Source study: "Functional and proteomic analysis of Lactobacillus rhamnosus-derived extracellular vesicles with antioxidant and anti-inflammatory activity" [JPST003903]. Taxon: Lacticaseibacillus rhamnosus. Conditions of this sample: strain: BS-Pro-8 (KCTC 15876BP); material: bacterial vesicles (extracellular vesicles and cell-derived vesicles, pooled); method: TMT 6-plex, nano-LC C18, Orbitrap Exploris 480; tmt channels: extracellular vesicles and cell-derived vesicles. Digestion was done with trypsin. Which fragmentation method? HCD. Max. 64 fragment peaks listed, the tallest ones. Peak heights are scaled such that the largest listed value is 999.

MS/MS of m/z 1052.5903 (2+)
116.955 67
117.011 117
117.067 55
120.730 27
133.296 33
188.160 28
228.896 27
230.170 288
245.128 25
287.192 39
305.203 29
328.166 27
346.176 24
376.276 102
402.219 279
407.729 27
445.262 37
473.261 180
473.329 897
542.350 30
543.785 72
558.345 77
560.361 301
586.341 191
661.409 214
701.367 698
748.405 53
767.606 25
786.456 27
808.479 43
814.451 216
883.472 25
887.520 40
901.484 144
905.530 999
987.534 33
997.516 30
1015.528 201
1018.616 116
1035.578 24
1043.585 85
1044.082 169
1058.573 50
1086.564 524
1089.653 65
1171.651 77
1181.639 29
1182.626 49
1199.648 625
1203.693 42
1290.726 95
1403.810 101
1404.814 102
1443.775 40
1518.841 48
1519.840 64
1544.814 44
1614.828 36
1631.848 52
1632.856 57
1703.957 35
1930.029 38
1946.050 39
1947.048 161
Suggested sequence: (tmt)-GDAIDLSNALPFTSPK(tmt)
Match confidence: almost certain, 99%
Modified residues: a TMT 6/10/11-plex tag on the N-terminus and a TMT 6/10/11-plex tag on K16 | Molecular formula: C89[13C]8H156N20[15N]2O29 | Precursor error: +2.0 ppm | Intensity explained: 90% | Bond coverage: 15 of 15 | Precursor neutral mass: 2103.166 Da | Stretches of unproven order: none
Fragment ions: 230.17: tag ion, 245.13: internal PF, 287.19: b1, 328.17: internal PFT-H2O, 346.18: internal PFT, 376.28: y1, 402.22: b2, 445.26: a3, 473.26: b3, 473.33: y2, 542.35: y3-H2O, 558.35: a4, 560.36: y3, 586.34: b4, 661.41: y4, 701.37: b5, 786.46: a6, 808.48: y5, 814.45: b6, 883.47: b7-H2O, 887.52: y6-H2O, 901.48: b7, 905.53: y6, 987.53: a8, 997.52: b8-H2O, 1015.53: b8, 1018.62: y7, 1043.59: p-H2O++, 1044.08: p-NH3++, 1058.57: a9, 1086.56: b9, 1089.65: y8, 1171.65: a10, 1181.64: b10-H2O, 1182.63: b10-NH3, 1199.65: b10, 1203.69: y9, 1290.73: y10, 1403.81: y11, 1404.81: y11 M+1, 1443.78: b12, 1518.84: y12, 1519.84: y12 M+1, 1544.81: b13, 1614.83: b14-NH3, 1631.85: b14, 1632.86: b14 M+1